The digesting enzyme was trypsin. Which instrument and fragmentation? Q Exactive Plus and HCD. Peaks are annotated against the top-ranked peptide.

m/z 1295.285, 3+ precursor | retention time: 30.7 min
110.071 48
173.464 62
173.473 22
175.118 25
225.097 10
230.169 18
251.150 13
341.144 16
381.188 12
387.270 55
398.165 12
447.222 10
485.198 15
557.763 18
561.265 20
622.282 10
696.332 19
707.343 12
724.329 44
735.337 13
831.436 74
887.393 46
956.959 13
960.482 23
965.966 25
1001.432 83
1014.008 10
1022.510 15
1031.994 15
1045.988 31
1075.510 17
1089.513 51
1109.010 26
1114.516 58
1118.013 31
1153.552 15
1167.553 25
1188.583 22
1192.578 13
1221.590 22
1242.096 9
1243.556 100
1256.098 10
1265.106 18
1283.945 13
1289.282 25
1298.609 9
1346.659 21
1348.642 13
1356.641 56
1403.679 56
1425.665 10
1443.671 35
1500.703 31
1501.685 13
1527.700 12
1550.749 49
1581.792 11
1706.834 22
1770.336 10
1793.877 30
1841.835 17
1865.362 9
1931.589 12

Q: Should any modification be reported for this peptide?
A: The answer is yes: a TMT 6/10/11-plex tag on the N-terminus and carbamidomethylation on C2.

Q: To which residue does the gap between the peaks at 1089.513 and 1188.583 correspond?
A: For a gap of 99.070, the match is valine (V), with residue mass 99.068.

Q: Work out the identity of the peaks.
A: 175.118 [y1], 387.270 [y3], 831.436 [y7], 960.482 [y8], 1089.513 [y9], 1188.583 [y10], 1346.659 [y12], 1403.679 [y13], 1550.749 [y14], 1706.834 [y16], 1793.877 [y17], 965.966 [y18²⁺], 1022.510 [y19²⁺], 1192.578 [y23²⁺], 447.222 [b2], 561.265 [b3], 724.329 [b4], 887.393 [b5], 1001.432 [b6], 1114.516 [b7], 1243.556 [b8], 1356.641 [b9], 1443.671 [b10], 1500.703 [b11], 1045.988 [b17²⁺], 1118.013 [b19²⁺], 1167.553 [b20²⁺], 1348.642 [b24²⁺], 956.959 [y18-H2O²⁺], 1256.098 [y25-NH3²⁺], 1425.665 [b10-H2O], 1109.010 [b19-H2O²⁺], 696.332 [a4], 1289.282 [parent-H2O³⁺], 225.097 [internal HS], 251.150 [internal LH], 341.144 [internal PGAD], 381.188 [internal HSGV], 110.071 [H immonium], 230.169 [cleaved tag]

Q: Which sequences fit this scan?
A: (tmt)-GC(cam)NYYNIEISGPGADLHSGVFGGTVEEPMTDLVR (99%)